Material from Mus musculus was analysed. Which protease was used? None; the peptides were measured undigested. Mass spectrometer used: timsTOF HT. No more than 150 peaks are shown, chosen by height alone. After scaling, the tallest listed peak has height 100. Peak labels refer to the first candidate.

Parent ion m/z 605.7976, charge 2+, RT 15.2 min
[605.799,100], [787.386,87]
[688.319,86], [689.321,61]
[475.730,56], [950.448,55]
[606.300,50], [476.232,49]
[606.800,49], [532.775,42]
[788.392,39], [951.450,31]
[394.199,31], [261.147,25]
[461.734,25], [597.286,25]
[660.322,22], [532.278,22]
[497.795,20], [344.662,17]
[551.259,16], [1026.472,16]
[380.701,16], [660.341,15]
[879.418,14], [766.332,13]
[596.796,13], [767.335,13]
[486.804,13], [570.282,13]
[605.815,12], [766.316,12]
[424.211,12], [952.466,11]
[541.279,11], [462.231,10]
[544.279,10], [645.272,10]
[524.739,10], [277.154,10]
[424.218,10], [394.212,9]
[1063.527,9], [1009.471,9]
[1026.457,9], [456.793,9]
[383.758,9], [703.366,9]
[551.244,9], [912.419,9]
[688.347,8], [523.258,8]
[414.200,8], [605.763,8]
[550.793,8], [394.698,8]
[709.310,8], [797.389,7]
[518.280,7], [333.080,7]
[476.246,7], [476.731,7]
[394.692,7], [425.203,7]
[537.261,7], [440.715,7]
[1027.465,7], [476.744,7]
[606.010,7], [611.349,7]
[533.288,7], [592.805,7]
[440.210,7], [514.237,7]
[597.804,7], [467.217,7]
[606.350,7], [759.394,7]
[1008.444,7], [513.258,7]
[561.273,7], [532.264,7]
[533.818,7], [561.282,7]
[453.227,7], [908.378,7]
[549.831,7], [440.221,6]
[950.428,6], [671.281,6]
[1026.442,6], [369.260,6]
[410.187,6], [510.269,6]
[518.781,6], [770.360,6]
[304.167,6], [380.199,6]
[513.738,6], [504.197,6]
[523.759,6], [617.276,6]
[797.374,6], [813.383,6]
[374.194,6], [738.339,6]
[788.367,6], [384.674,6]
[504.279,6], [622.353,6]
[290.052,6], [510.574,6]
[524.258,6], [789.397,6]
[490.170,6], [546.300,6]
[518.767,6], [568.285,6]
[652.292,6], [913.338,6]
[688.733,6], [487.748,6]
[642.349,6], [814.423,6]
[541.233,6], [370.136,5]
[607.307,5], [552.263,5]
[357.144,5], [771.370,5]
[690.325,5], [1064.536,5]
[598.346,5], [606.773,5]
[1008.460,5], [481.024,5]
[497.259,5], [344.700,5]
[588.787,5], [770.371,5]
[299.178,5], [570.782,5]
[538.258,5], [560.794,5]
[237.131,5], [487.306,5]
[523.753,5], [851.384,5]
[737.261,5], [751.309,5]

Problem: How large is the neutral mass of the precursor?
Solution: 1209.581 Da, from (m/z − 1.00728) × 2.

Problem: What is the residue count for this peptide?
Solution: 10 residues long.

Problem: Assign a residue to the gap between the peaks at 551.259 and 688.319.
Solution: Here the gap is 137.060, a match for histidine (H) with its residue mass of 137.059.

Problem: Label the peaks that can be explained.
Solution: 261.147 y2+ | 424.211 y3+ | 660.341 y5+ | 797.389 y6+ | 912.419 y7+ | 1026.457 y8+ | 513.738 y8++ | 570.282 y9++ | 299.178 b3+ | 414.200 b4+ | 551.259 b5+ | 688.319 b6+ | 344.662 b6++ | 787.386 b7+ | 394.199 b7++ | 950.448 b8+ | 475.730 b8++ | 1063.527 b9+ | 532.264 b9++ | 1008.444 y8-H2O+ | 561.273 y9-H2O++ | 671.281 b6-NH3+ | 770.360 b7-NH3+ | 467.217 b8-NH3++ | 523.258 b9-H2O++ | 523.753 b9-NH3++ | 660.322 a6+ | 759.394 a7+ | 596.796 prec-H2O++ | 597.286 prec-NH3++ | 605.799 prec++ | 277.154 int. YL | 374.194 int. HHV | 504.197 int. NDHH | 537.261 int. HHVY | 394.698 b7++ 13C | 476.232 b8++ 13C | 476.731 b8++ 13C2 | 514.237 y8++ 13C | 523.759 b9-H2O++ 13C | 524.258 b9-H2O++ 13C2 | 552.263 b5+ 13C | 570.782 y9++ 13C | 606.300 prec++ 13C | 606.800 prec++ 13C2 | 607.307 prec++ 13C3 | 689.321 b6+ 13C | 690.325 b6+ 13C2 | 771.370 b7-NH3+ 13C | 788.392 b7+ 13C | 789.397 b7+ 13C2 | 951.450 b8+ 13C | 1027.465 y8+ 13C | 1064.536 b9+ 13C

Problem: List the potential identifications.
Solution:
1. ALNDHHVYLE	high, 99%

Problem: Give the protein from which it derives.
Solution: Fructose-bisphosphate aldolase B (Aldob, Q91Y97), residues 216 to 225.